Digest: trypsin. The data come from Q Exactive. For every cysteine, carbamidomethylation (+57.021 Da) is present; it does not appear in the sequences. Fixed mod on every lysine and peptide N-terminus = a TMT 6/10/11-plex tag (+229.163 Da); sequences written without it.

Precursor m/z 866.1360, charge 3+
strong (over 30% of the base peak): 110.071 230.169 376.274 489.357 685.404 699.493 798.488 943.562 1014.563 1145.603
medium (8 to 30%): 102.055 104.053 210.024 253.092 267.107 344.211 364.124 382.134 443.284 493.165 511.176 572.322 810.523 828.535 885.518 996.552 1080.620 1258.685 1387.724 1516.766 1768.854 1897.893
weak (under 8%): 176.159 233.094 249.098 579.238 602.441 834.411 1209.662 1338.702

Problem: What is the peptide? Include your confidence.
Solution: {"NVELLSEMIQ(deam)EHDEPILK": 0.99}

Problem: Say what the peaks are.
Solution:
| m/z | ion |
|---|---|
| 102.06 | imm(E) |
| 104.05 | imm(M) |
| 110.07 | imm(H) |
| 230.17 | cleaved tag |
| 249.10 | int. EH-H2O |
| 253.09 | int. HD |
| 267.11 | int. EH |
| 344.21 | b1 |
| 364.12 | int. EHD-H2O |
| 376.27 | y1 |
| 382.13 | int. EHD |
| 443.28 | b2 |
| 489.36 | y2 |
| 511.18 | int. Q(deam)EHD |
| 572.32 | b3 |
| 602.44 | y3 |
| 685.40 | b4 |
| 699.49 | y4 |
| 798.49 | b5 |
| 810.52 | y5-H2O |
| 828.54 | y5 |
| 885.52 | b6 |
| 943.56 | y6 |
| 996.55 | b7-H2O |
| 1014.56 | b7 |
| 1080.62 | y7 |
| 1145.60 | b8 |
| 1209.66 | y8 |
| 1258.69 | b9 |
| 1338.70 | y9 |
| 1387.72 | b10 |
| 1516.77 | b11 |
| 1768.85 | b13 |
| 1897.89 | b14 |

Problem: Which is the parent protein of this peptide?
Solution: Nucleosome assembly protein 1-like 1 (NEMVEDRAFT_v1g236778, A7RZK7), residues 185 to 202.

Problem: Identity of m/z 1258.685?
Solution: What appears at m/z 1258.685 is b9, namely the first 9 residues (NVELLSEMI), charge 1+.

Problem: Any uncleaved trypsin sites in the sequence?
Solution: The peptide contains none.

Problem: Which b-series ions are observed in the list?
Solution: b1, b2, b3, b4, b5, b6, b7, b8, b9, b10, b11, b13 and b14.